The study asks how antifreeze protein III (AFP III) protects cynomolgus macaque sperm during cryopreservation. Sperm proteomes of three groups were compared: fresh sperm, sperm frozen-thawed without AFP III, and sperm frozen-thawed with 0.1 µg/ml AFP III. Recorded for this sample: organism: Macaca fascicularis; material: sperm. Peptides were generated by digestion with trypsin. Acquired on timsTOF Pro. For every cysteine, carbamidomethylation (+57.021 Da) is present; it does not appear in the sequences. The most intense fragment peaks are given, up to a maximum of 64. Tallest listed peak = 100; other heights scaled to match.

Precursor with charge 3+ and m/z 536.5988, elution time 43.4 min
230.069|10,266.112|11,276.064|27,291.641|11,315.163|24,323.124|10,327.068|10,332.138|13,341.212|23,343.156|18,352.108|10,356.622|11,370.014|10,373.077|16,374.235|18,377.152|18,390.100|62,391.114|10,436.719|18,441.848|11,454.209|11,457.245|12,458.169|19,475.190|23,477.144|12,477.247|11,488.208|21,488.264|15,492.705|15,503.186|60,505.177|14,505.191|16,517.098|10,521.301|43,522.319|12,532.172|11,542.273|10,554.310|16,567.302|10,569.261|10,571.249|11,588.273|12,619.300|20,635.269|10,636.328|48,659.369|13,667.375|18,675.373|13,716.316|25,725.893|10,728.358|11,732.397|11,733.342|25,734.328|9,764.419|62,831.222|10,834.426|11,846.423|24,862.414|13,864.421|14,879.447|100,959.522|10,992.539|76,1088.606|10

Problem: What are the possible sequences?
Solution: CDNLLLDKDFNIK, very strong, 99%

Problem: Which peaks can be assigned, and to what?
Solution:
276.064 → b2
341.212 → NLL internal
343.156 → DNL internal
373.077 → b3-NH3
374.235 → y3
390.100 → b3
475.190 → a4
503.186 → b4
521.301 → y4
619.300 → y5-NH3
636.328 → y5
764.419 → y6
862.414 → y7-NH3
879.447 → y7
992.539 → y8

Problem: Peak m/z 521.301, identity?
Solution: m/z 521.301, ion y4, the last 4 residues (FNIK), charge 1+.

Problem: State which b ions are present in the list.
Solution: b2, b3 and b4.

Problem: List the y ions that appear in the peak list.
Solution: y3, y4, y5, y6, y7 and y8.